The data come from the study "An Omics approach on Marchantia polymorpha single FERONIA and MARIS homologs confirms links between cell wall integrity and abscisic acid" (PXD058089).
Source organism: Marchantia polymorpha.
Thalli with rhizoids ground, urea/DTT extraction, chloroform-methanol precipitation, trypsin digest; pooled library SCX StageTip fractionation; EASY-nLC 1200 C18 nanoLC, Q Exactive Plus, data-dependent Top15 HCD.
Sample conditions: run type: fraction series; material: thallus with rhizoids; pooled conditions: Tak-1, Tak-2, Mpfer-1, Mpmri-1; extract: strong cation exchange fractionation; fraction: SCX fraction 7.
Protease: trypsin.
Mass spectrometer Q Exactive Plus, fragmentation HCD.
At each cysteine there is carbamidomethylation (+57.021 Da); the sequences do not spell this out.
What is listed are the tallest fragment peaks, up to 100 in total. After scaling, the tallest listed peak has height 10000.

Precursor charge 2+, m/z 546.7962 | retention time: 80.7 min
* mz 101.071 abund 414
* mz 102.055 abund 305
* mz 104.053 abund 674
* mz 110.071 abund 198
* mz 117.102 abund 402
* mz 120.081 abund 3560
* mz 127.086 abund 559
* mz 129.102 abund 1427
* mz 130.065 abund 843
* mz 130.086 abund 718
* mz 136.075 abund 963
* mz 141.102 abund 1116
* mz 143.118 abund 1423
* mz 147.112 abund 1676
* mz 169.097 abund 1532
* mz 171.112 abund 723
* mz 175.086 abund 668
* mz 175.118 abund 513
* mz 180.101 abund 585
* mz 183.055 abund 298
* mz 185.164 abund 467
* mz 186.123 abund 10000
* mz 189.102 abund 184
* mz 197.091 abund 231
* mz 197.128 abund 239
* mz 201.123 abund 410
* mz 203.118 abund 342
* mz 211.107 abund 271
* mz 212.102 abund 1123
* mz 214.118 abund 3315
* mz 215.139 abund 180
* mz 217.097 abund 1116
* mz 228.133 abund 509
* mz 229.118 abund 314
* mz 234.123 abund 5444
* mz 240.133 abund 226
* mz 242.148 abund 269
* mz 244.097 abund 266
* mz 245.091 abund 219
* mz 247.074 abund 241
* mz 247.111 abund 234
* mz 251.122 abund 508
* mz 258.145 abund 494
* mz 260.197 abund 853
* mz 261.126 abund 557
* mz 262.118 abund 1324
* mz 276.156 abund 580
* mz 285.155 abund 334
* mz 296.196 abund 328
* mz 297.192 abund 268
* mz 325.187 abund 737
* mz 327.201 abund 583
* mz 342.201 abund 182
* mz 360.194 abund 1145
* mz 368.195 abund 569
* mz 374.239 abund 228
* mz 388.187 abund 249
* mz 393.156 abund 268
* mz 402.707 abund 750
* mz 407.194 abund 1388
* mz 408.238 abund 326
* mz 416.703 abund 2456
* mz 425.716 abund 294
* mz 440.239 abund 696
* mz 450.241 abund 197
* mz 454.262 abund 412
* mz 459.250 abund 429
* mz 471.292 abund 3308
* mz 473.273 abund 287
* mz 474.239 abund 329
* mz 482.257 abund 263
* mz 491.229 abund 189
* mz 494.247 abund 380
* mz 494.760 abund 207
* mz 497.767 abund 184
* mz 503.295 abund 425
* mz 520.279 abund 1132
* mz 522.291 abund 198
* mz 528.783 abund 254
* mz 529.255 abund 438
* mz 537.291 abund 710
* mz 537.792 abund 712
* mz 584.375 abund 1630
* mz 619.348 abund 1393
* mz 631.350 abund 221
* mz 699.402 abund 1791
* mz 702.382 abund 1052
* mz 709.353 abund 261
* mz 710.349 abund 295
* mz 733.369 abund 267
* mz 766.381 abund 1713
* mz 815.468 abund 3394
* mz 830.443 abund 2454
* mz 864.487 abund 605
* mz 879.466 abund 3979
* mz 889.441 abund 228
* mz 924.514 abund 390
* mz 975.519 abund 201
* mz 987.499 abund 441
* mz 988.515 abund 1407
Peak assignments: a2 (186.123), y7 (879.466), y7-64 (815.468), b2 (214.118), y6 (766.381), y1 (147.112), y1-18 (129.102), y5 (619.348), y3 (407.194), int(VLM(+15.99)) (360.194), y4 (520.279), y6-64 (702.382), y1-17 (130.086), precursor-18^2 (537.792), y7^2 (440.239), imm M (104.053), b3 (327.201), y2 (276.156), y2-18 (258.145), b4 (474.239), y7-64^2 (408.238), imm E (102.055), b2-17 (197.091)
Proposed sequence: NVLM(+15.99)VLMEK
Confidence: 0.90
PTMs: oxidation on M4
Calculated monoisotopic mass: 1091.5719 Da
Mass error: +5.4 ppm
Backbone bonds with an ion: 7 of 8
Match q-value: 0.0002
Observed mass: 1091.578 Da
Residues whose order the peaks leave open: N1-V2
Likely interfering peptide: NFMDLPNIK, charge 2, m/z 546.28; its peaks: y2 (260.197), b2 (262.118), y3 (374.239), b3 (393.156), y4 (471.292), y5 (584.375), y6 (699.402), y7 (830.443)